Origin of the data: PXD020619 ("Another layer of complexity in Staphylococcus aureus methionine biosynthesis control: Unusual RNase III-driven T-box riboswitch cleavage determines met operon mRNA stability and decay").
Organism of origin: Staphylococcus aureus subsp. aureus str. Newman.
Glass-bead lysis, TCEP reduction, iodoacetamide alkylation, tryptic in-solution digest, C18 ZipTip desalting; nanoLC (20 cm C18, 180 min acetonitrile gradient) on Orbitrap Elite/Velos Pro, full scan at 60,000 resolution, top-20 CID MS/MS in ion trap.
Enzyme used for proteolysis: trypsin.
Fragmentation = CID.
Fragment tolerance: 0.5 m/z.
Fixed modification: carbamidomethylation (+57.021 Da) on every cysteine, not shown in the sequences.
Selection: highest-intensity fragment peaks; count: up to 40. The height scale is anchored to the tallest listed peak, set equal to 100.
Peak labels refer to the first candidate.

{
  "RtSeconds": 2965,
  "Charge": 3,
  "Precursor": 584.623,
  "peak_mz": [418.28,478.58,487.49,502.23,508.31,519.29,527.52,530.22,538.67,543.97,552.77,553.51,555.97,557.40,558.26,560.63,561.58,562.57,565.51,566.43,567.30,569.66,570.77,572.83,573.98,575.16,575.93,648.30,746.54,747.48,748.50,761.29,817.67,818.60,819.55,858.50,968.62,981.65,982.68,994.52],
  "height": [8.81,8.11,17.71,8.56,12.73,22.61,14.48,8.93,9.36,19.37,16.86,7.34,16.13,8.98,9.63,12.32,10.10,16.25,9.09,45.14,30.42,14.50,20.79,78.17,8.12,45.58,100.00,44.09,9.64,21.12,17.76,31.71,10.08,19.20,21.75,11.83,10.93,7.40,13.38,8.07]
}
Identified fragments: 418.28: y3, 502.23: y8 2+ or y4-NH3, 519.29: y4, 543.97: b9-H2O 2+, 552.77: b9 2+, 648.30: y5, 761.29: y6
Top candidate: QKLDTYNQLETQDR - fairly high
Mods: none | Elemental formula: C73H118N22O28 | Intensity explained: 19% | Backbone bonds with an ion: 4 of 13 | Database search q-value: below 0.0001 | Protein match: Protein-arginine kinase (mcsB, P65205) | Taxon: Staphylococcus aureus